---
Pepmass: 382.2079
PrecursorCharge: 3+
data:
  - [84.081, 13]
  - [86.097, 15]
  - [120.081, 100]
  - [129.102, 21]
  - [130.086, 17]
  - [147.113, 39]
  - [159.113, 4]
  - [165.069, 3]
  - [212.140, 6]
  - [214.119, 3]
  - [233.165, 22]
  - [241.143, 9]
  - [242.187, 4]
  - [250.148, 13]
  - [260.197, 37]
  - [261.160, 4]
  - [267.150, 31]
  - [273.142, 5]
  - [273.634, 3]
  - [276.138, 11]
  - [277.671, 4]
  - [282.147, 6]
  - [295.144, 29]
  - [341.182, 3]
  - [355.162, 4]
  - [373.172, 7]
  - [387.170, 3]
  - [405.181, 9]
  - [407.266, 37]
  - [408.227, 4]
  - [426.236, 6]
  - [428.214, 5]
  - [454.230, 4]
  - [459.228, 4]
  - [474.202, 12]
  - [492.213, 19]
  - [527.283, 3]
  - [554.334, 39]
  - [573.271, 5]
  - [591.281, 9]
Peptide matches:
1) M[Oxidation]KESVFFIK, probability 99%
Monoisotopic mass: 1143.5998 Da
Share of listed intensity explained: 88%
Backbone bonds with an ion: 7 of 8
Neutral mass: 1143.602 Da
Order not fixed by the main ion series: M1-K2
Matched peaks: imm F (120.081) | y4 (554.334) | y1 (147.113) | y3 (407.266) | y2 (260.197) | FF-CO internal (267.150) | FF internal (295.144) | FI-CO internal (233.165) | y1-H2O (129.102) | b4 (492.213) | y1-NH3 (130.086) | imm L/I (86.097) | imm K-NH3 (84.081) | b4-H2O (474.202) | b2 (276.138) | b3 (405.181) | b5 (591.281) | b2-CH4SO (212.140) | y7-H2O(2+) (426.236) | b4-CH4SO (428.214) | b5-H2O (573.271) | y2-H2O (242.187) | FI internal (261.160) | FFI internal (408.227) | y4(2+) (277.671) | b5-CH4SO (527.283) | b3-H2O (387.170) | b3-CH4SO (341.182)

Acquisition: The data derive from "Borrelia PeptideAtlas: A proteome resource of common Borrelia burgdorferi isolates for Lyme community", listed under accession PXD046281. The sample comes from Borreliella burgdorferi. Sample conditions: run type: fraction series; strain: B31-5A4; extract: total proteome, high pH reversed-phase fractionation; fraction: fraction 8.